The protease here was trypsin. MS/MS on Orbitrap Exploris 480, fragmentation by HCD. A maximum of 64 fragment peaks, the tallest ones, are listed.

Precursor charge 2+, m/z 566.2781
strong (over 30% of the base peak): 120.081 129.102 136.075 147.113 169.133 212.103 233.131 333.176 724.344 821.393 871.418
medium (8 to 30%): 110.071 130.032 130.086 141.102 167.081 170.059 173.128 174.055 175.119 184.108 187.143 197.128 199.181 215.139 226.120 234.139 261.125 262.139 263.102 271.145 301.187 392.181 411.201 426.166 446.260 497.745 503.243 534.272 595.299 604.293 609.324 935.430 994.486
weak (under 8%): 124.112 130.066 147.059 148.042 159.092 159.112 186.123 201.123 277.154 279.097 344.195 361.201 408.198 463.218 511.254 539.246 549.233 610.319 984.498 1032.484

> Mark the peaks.
175.119 [y1], 361.201 [y2], 595.299 [y4], 724.344 [y5], 821.393 [y6], 411.201 [y6(2+)], 935.430 [y7], 1032.484 [y8], 197.128 [b2], 169.133 [a2], 120.081 [immonium F], 159.092 [immonium W]

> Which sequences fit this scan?
  VPNPESFWR | 90%

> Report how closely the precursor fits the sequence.
The deviation from the calculated m/z of 566.2827 is -8.2 ppm.

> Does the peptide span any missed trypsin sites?
No, none.

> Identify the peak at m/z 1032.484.
That's y8 at m/z 1032.484, in other words the last 8 residues (PNPESFWR), charge 1+.